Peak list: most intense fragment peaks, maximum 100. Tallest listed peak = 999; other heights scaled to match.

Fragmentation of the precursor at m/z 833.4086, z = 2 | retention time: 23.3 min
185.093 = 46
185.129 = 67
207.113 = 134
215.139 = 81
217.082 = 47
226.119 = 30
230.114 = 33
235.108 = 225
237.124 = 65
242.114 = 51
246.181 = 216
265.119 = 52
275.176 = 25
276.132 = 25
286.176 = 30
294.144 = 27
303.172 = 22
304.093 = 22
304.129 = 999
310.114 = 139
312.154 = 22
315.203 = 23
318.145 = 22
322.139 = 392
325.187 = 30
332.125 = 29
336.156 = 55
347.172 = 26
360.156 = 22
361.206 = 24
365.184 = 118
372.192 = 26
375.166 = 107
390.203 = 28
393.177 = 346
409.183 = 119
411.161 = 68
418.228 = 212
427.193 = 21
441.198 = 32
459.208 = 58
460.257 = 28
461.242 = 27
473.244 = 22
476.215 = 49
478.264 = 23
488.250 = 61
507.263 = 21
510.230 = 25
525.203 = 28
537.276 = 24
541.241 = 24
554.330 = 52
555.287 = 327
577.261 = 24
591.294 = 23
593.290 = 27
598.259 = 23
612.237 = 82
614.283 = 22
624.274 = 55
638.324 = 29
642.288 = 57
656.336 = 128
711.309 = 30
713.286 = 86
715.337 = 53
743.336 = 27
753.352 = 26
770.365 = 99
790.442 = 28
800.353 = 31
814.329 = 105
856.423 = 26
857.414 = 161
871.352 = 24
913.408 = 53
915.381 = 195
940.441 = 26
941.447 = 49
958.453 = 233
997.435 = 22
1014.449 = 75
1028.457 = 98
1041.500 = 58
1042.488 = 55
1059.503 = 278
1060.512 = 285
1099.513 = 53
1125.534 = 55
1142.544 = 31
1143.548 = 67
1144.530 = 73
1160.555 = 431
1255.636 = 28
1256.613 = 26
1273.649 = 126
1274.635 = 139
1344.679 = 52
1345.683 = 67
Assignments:
ion	m/z
y2 +VK	246.181
y3 +D	361.206
y4 +G	418.228
y5 +H	555.287
y6 +T	656.336
y8 +SN	857.414
y9 +T	958.453
y10 +T	1059.503
y11 +T	1160.555
y12 +L	1273.649
y13 +A	1344.679
b3 +GTY	322.139
b4 +A	393.177
y5-H2O	537.276
y6-H2O	638.324
y7-NH3	753.352
y9-H2O	940.441
y10-H2O	1041.500
y10-NH3	1042.488
y11-H2O	1142.544
y12-H2O	1255.636
y12-NH3	1256.613
b3-H2O	304.129
b4-H2O	375.166
b5-H2O	488.250
a3	294.144
a4	365.184
int AL	185.129
int YA-CO	207.113
int LT	215.139
int YA	235.108
int TY-CO	237.124
int TY	265.119
int ALT	286.176
int HGD	310.114
int TYA-H2O	318.145
int TYA	336.156
int HGDV	409.183
int THGD	411.161
y10 M+1	1060.512
y13 M+1	1345.683
Candidate peptides:
  GTYALTTTSNTHGDVK - 99%
Modified residues: none | Elemental formula: C70H112N20O27 | Precursor error: +1.2 ppm | Intensity explained: 69% | Cleavages seen: 11 of 15 | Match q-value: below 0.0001 | Protein: Voltage-dependent anion-selective channel (LMXM_02_0450, E9AJK7) | Taxon: Leishmania mexicana | Order not fixed by the main ion series: G1-Y3, S9-N10, V15-K16

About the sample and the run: The sample under study is from Leishmania mexicana MHOM/GT/2001/U1103. Enzyme: trypsin. Acquisition details: instrument Q Exactive, fragmentation HCD.